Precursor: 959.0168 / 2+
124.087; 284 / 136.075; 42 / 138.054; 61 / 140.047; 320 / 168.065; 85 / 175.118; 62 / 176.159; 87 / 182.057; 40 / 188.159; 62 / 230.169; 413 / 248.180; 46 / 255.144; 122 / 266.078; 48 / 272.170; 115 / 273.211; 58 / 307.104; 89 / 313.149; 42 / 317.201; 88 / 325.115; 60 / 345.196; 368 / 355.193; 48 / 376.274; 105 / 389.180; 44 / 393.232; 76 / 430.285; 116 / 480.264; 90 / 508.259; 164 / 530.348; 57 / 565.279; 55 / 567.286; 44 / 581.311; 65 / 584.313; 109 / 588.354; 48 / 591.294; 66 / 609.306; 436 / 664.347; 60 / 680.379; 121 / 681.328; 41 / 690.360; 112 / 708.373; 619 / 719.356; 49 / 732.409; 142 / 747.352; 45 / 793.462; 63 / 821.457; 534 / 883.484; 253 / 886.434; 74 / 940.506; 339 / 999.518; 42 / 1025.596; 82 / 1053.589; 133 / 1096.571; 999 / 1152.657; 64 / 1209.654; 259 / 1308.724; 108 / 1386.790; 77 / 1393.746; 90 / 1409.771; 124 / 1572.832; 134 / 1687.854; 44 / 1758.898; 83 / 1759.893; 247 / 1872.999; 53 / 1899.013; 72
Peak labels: 136.075 is Imm-Y; 175.118 is y1; 230.169 is tag ion; 255.144 is y2-NH3; 272.170 is y2; 313.149 is int(TNP); 317.201 is a1; 345.196 is b1; 480.264 is a2; 508.259 is b2; 567.286 is y5-NH3; 581.311 is a3; 584.313 is y5; 591.294 is b3-H2O; 609.306 is b3; 680.379 is a4; 681.328 is y6-NH3; 690.360 is b4-H2O; 708.373 is b4; 793.462 is a5; 821.457 is b5; 886.434 is y8; 999.518 is y9; 1096.571 is y10; 1209.654 is y11; 1308.724 is y12; 1409.771 is y13; 1572.832 is y14
Likeliest peptide: (+229.16)-DYTVIPLSTNPSQPR - 99%
Modifications: a TMT 6/10/11-plex tag on the N-terminus
Error: -0.8 ppm
Cleavages seen: 10 of 14
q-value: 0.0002
Source protein: Ion transport domain-containing protein (NEMVEDRAFT_v1g244083, A7SB70)
Residues: 7-21
Neutral mass: 1916.019 Da
Order taken from the database: S8-N10, P11-Q13

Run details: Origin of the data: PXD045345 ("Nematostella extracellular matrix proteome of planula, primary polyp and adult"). Organism: Nematostella vectensis. Recorded for this sample: material: decellularized mesoglea (extracellular matrix). Digestion of the proteins employed trypsin. Instrument | Q Exactive.